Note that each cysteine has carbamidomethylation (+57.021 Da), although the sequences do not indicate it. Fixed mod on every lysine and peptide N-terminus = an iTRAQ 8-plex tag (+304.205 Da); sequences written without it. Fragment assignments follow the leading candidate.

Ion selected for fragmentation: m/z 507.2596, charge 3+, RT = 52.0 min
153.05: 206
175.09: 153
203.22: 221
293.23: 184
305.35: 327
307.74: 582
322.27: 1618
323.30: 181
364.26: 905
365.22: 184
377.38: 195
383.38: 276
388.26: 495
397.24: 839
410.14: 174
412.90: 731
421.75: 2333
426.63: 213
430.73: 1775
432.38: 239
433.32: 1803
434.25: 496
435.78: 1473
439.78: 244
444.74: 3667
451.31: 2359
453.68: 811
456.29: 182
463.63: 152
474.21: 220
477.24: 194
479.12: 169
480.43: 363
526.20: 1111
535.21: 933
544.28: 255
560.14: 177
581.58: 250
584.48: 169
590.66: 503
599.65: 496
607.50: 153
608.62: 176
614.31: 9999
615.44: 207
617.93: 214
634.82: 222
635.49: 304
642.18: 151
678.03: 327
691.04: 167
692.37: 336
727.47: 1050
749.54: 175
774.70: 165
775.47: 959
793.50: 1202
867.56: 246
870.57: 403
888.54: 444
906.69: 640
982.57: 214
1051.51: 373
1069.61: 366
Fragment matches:
- y2, 322.27
- y3, 451.31
- y4, 614.31
- y4^2, 307.74
- y5, 727.47
- y5^2, 364.26
- y9^2, 544.28
- b1, 433.32
- b3, 635.49
- b4, 692.37
- b5, 793.50
- b5^2, 397.24
- b6, 906.69
- b6^2, 453.68
- b7, 1069.61
- y8-18, 982.57
- b5-18, 775.47
- b5-18^2, 388.26
- b6-18, 888.54
- b6-18^2, 444.74
- b7-18^2, 526.20
- b7^2 or y9-18^2, 535.21
- y4 iso1, 615.44
Interpretation: QSDGTLYEFR
Confidence: near certain, 99%
Elemental formula: C60[13C]7H102N17[15N]O22; Theoretical neutral mass: 1518.7621 Da; Error: -3.4 ppm; Bond coverage: 7 of 9; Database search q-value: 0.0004; Neutral mass: 1518.757 Da; Order not shown by the fragments: S2-D3, F9-R10

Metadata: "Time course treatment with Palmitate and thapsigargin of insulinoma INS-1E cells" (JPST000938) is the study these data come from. The sample was taken from Rattus rattus. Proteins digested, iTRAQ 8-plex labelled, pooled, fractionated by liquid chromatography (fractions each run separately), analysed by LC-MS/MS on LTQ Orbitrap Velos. The sample: material: INS-1E insulinoma cells; strain: INS-1E. For digestion, trypsin was used. Which instrument and fragmentation? LTQ Orbitrap Velos and CID. Fragments were measured at unit resolution, so match them within 0.5 m/z.